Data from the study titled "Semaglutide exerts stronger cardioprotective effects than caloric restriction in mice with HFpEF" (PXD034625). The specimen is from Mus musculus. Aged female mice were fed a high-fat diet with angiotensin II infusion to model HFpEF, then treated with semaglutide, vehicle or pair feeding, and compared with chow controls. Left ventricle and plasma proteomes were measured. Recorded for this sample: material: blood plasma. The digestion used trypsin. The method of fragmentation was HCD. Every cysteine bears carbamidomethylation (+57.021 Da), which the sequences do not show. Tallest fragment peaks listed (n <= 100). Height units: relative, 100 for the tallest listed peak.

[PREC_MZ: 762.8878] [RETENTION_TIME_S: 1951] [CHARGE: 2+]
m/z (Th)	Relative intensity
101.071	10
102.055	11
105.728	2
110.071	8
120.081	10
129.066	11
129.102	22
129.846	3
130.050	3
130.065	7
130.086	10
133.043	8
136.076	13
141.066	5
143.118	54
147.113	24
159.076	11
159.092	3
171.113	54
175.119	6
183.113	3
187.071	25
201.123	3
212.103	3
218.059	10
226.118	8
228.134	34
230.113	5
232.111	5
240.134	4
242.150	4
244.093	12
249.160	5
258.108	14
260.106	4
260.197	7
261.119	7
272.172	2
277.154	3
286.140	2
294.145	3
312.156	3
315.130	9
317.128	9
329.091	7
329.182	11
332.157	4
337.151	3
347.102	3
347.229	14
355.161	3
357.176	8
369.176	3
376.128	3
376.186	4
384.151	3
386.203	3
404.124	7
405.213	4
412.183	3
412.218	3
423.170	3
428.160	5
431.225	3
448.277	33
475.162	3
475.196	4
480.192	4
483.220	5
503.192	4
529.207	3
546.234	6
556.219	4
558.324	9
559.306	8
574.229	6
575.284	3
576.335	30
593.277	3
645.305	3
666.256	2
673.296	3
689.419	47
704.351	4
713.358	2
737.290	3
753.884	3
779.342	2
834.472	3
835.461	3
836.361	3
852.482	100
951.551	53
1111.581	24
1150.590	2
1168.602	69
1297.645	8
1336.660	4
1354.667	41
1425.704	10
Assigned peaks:
- y1, 147.113
- y2, 260.197
- y3, 347.229
- y4, 448.277
- y5, 576.335
- y6, 689.419
- y7, 852.482
- y8, 951.551
- y9, 1111.581
- y10, 1168.602
- y11, 1297.645
- y12, 1354.667
- y13, 1425.704
- y13++, 713.358
- b2, 171.113
- b3, 228.134
- b4, 357.176
- b6, 574.229
- b7, 673.296
- b8, 836.361
- y1-H2O, 129.102
- y1-NH3, 130.086
- y5-H2O, 558.324
- y5-NH3, 559.306
- y7-H2O, 834.472
- y7-NH3, 835.461
- y10-H2O, 1150.590
- y12-H2O, 1336.660
- y13-H2O++, 704.351
- b6-H2O, 556.219
- a2, 143.118
- a4, 329.182
- a6, 546.234
- a7, 645.305
- prec-H2O++, 753.884
- int(AG), 129.066
- int(GE-CO), 159.076
- int(SL-H2O), 183.113
- int(GE), 187.071
- int(SL), 201.123
- int(QT-H2O), 212.103
- int(GC), 218.059
- int(QT), 230.113
- int(CV-CO), 232.111
- int(LQ), 242.150
- int(GEG), 244.093
- int(YL-CO), 249.160
- int(AGE), 258.108
- int(CV), 260.106
- int(YL), 277.154
- int(AGEG), 315.130
- int(GCV), 317.128
- int(EGC-H2O), 329.091
- int(EGC), 347.102
- int(GEGC), 404.124
- int(YLQ), 405.213
- int(CVY), 423.170
- int(GCVY), 480.192
- Imm-Q, 101.071
- Imm-E, 102.055
- Imm-C(cam), 133.043
- Imm-Y, 136.076
Top hit: VAGEGCVYLQTSLK - secure, 99%
Chemical formula: C66H109N17O22S
Precursor mass error: -2.8 ppm
Bond coverage: 13 of 13
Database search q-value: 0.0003
Measured neutral mass: 1523.761 Da